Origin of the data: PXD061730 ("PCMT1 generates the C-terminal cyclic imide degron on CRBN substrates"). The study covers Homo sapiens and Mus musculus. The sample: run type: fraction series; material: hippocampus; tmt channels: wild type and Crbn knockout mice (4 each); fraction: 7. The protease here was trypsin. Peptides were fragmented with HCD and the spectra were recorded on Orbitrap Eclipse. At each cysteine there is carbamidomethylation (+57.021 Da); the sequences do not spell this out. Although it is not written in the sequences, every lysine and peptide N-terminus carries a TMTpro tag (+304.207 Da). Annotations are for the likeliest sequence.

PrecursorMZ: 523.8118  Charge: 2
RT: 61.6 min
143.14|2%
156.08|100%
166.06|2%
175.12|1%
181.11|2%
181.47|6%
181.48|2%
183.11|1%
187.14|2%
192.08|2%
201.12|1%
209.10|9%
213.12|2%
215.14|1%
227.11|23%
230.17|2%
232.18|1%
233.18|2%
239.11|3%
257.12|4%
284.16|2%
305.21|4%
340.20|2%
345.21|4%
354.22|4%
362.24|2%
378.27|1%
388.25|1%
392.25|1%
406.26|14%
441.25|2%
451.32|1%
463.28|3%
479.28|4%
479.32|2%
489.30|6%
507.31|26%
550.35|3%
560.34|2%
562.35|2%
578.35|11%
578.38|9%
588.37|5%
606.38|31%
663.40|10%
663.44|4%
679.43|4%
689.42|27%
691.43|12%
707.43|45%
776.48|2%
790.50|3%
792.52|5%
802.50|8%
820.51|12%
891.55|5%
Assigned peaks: 156.08 y1 | 227.11 y2 | 340.20 y3 | 441.25 y4 | 406.26 b1 | 507.31 b2 | 606.38 b3 | 707.43 b4 | 820.51 b5 | 891.55 b6 | 209.10 y2-H2O | 489.30 b2-H2O | 588.37 b3-H2O | 689.42 b4-H2O | 802.50 b5-H2O | 378.27 a1 | 479.32 a2 | 578.38 a3 | 679.43 a4 | 792.52 a5 | 183.11 TV-H2O internal | 187.14 TL-CO internal | 201.12 TV internal | 215.14 TL internal | 305.21 cleaved tag
Rank 1: TTVTLAH (99%)
Modified residues: only the fixed ones
Monoisotopic mass: 1045.6092 Da
Precursor error: -0.2 ppm
Intensity explained: 77%
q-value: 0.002
Protein match: Protein FAM98B (Fam98b, Q80VD1)
Protein positions: 264-270
Neutral mass: 1045.609 Da
Order taken from the database: none